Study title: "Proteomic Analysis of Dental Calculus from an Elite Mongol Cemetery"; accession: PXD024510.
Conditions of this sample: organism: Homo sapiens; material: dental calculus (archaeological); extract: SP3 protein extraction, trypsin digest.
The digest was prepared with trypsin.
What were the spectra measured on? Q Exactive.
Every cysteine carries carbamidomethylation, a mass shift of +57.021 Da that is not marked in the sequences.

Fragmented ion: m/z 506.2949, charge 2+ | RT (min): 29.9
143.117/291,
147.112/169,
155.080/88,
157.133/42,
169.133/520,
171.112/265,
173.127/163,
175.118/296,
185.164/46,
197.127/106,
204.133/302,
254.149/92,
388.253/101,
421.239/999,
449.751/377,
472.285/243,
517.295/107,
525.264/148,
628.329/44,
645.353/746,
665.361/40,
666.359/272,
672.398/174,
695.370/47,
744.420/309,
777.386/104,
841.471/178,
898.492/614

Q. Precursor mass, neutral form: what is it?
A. Take the m/z, subtract 1.00728, multiply what remains by 2, and you get 1010.575 Da.

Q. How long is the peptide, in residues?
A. 10 amino acid residues.

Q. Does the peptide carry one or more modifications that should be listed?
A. Nope.

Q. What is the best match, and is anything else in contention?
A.
1) IGPVQEAIGK (prob. 99%)

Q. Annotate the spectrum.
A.
y1: 147.112
y2: 204.133
y4: 388.253
y5: 517.295
y6: 645.353
y7: 744.420
y8: 841.471
y8++: 421.239
y9: 898.492
y9++: 449.751
b2: 171.112
b7: 695.370
y6-NH3: 628.329
a2: 143.117
internal GP: 155.080
internal PV-CO: 169.133
internal PV: 197.127
internal GPV: 254.149
internal PVQEA: 525.264

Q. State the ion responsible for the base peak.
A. The ion observed at m/z 421.239 is y8++. It represents the last 8 residues (PVQEAIGK), charge 2+.

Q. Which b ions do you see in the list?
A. b2 and b7.

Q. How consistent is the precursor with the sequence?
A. The error is -0.8 ppm, given a calculated m/z of 506.2953.

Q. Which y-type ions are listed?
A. y1, y2, y4, y5, y6, y7, y8 and y9.